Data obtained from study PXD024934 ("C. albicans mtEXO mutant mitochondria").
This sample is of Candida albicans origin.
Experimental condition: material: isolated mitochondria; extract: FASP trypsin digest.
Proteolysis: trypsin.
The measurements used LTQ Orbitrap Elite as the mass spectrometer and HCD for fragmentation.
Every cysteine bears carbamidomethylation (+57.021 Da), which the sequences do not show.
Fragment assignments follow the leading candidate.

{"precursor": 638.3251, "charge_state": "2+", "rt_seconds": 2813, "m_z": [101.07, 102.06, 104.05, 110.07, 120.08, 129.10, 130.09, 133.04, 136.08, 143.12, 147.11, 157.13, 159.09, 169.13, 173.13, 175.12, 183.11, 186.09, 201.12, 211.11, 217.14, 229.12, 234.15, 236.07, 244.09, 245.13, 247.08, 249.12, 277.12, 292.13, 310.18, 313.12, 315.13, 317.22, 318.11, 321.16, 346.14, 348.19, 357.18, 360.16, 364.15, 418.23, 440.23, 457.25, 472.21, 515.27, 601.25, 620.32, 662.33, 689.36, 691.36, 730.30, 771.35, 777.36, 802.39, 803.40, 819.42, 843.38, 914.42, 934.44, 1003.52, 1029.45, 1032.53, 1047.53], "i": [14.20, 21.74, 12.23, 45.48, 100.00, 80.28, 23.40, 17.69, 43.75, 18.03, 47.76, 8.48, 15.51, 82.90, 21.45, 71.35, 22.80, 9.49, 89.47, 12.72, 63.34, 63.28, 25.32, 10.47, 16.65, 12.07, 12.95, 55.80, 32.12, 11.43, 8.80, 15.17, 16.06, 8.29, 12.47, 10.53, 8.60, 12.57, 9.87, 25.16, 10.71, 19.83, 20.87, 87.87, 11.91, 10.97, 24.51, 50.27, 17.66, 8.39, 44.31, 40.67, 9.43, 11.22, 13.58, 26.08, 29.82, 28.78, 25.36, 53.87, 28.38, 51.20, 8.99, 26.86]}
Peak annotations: 175.12 -> y1 +R; 457.25 -> y4 +PGQ; 620.32 -> y5 +Y; 691.36 -> y6 +A; 819.42 -> y7 +Q; 934.44 -> y8 +D; 1047.53 -> y9 +I; 229.12 -> b2 +EV; 440.23 -> y4-NH3; 802.39 -> y7-NH3; 211.11 -> b2-H2O; 102.06 -> a1; 201.12 -> a2; 315.13 -> internal DQA; 357.18 -> internal IDQ; 101.07 -> immonium Q; 136.08 -> immonium Y
Candidates:
1) EVIDQAYPGQR, 0.99
PTMs: none
Matched intensity: 36%
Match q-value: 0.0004
Protein: Uncharacterized protein (CAALFM_C104600CA, A0A1D8PDC7)
Protein's organism: Candida albicans
Measured neutral mass: 1274.636 Da
Probably co-isolated: LMDALEECHR (2+, m/z 637.29): 245.13 -> b2; 360.16 -> b3; 472.21 -> y3; 601.25 -> y4; 730.30 -> y5; 843.38 -> y6; 914.42 -> y7; 1029.45 -> y8